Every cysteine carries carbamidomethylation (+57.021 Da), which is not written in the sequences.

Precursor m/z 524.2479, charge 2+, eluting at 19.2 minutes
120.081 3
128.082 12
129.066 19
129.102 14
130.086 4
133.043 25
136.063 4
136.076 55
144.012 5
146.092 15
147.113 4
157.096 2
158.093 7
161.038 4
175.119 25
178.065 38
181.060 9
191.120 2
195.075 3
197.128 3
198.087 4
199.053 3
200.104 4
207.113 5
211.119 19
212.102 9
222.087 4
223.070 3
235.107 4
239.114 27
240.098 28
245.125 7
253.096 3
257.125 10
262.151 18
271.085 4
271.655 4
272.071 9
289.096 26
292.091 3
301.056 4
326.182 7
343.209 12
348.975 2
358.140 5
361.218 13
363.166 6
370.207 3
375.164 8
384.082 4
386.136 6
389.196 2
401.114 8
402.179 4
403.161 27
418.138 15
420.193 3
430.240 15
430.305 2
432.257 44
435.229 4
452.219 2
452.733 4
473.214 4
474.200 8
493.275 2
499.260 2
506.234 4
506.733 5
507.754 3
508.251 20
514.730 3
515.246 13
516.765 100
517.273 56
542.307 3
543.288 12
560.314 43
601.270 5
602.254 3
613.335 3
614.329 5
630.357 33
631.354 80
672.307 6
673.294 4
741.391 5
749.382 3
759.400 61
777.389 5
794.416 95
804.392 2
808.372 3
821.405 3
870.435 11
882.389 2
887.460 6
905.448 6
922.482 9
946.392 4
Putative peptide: CQELSSPAR (firm, 99%)
Chemical formula: C41H70N14O16S; Precursor error: -0.2 ppm; Matched intensity: 27%; Cleavages seen: 7 of 8; Protein match: Selectin E (sele, A0A8P4KNF1); Protein's organism: Dicentrarchus labrax; Measured neutral mass: 1046.481 Da; Residues whose order the peaks leave open: P7-A8
Identified fragments: a1 (133.043); y1-NH3 (158.093); y1 (175.119); y4-NH3^2+ (207.113); b2-H2O (271.085); b2-NH3 (272.071); b2 (289.096); y3-NH3 (326.182); y3 (343.209); b3-NH3 (401.114); b3 (418.138); y4 (430.240); y8-H2O^2+ (435.229); y5-H2O (499.260); prec-H2O^2+ (515.246); y5 (517.273); y6-NH3 (613.335); y6 (630.357); y7-H2O (741.391); y7 (759.400); y8-NH3 (870.435); y8 (887.460)

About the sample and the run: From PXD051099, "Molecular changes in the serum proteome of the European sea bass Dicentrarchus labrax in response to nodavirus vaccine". The analysed material came from Dicentrarchus labrax. Peptides were produced with trypsin as the protease. The mass spectrometer was Orbitrap Exploris 480.